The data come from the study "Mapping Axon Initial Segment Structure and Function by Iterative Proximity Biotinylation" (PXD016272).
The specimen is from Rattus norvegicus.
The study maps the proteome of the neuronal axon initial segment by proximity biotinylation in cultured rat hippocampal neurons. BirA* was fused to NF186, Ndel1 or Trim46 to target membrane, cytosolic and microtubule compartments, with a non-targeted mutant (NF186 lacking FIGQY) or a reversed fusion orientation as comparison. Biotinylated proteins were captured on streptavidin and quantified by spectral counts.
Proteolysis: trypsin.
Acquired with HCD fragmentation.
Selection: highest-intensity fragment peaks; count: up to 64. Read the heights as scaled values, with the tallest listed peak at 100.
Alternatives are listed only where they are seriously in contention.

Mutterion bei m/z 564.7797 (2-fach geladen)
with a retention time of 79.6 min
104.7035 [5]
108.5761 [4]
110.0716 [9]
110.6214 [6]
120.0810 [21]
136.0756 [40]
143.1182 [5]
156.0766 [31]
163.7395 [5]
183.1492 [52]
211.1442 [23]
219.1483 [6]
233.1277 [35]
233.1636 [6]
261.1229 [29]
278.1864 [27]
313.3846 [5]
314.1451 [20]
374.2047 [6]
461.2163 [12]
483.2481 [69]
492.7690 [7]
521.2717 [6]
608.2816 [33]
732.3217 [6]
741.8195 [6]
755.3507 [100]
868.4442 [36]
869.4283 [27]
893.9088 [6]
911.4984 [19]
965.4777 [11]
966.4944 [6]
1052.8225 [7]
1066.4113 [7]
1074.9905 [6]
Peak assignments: 156.0766 y1, 314.1451 y3, 461.2163 y4, 608.2816 y5, 755.3507 y6, 868.4442 y7, 965.4777 y8, 483.2481 y8^2+, 261.1229 b2, 374.2047 b3, 521.2717 b4, 233.1277 a2, 183.1492 internal PI-28, 211.1442 internal PI, 110.0716 imm(H), 120.0810 imm(F), 136.0756 imm(Y)
Possible identities:
1. YPIFFFGTH (99%)
Modifications: none | Elemental formula: C59H73N11O12 | Intensity explained: 76% | Bond coverage: 7 of 8 | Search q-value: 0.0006 | Neutral mass: 1127.545 Da | Cleavage: one end was not made by the enzyme | Residues the ladder does not order: G7-T8